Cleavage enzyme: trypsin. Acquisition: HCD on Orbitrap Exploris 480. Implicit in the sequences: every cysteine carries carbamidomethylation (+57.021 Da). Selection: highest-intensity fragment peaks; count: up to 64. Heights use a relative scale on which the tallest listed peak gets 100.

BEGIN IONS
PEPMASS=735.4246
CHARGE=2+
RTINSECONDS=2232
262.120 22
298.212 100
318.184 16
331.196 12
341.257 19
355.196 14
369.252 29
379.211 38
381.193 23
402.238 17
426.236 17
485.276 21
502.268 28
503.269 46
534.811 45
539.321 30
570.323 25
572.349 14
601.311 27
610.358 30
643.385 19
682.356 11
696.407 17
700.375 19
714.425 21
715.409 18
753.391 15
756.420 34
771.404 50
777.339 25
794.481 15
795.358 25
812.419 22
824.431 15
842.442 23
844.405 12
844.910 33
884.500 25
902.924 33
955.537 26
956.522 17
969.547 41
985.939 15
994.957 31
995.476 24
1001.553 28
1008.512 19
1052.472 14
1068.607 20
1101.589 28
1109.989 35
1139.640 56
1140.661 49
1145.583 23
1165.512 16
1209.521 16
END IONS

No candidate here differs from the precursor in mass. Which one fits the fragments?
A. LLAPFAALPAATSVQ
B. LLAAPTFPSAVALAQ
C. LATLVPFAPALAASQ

B, LLAAPTFPSAVALAQ. Ion matches (b and y): 1 for A, 11 for B and 0 for C.

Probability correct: 99%
Fragment assignments:
331.196,y3
402.238,y4
572.349,y6
756.420,y8
1101.589,y11
298.212,b3
369.252,b4
714.425,b7
969.547,b10
1068.607,b11
1139.640,b12
696.407,b7-H2O
341.257,a4
355.196,int(PSAV)
426.236,int(PSAVA)
539.321,int(PSAVAL)